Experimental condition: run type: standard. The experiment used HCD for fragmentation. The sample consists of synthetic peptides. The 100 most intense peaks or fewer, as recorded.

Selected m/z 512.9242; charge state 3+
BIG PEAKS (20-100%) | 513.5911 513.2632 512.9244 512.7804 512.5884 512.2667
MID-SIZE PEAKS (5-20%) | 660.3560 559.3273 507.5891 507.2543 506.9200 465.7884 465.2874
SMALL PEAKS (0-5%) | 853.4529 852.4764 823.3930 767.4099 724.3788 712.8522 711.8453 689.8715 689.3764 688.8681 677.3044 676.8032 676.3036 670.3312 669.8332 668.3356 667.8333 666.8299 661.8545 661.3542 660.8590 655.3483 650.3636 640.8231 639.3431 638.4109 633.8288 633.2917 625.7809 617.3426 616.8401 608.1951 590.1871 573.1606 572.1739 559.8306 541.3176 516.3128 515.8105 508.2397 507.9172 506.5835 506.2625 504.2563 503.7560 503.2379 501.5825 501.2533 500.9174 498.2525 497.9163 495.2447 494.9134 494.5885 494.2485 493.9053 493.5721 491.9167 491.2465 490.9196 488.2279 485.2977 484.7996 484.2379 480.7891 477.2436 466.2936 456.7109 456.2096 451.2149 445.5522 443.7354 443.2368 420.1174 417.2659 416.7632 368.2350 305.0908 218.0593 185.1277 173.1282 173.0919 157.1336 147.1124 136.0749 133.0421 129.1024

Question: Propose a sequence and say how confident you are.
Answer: C(cam)GSDSTPPPPLPRR, very high, 99%

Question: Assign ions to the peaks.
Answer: a1+ (133.0421), b2+ (218.0593), b3+ (305.0908), y6++ (368.2350), y7++ (416.7632), y7++ isotope (417.2659), b4+ (420.1174), y8++ (465.2874), y8++ isotope (465.7884), y8++ 2nd isotope (466.2936), precursor-H2O+++ (506.9200), precursor-H2O+++ isotope (507.2543), precursor-H2O+++ 2nd isotope (507.5891), precursor+++ (512.9244), precursor+++ isotope (513.2632), y9++ (515.8105), y9++ isotope (516.3128), y10++ (559.3273), y10++ isotope (559.8306), b6-H2O+ (590.1871), b6+ (608.1951), y11++ (616.8401), y11++ isotope (617.3426), y5+ (638.4109), y12++ (660.3560), y12++ isotope (660.8590), y13++ (688.8681)

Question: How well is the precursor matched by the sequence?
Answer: -0.4 ppm, based on a calculated m/z of 512.9244.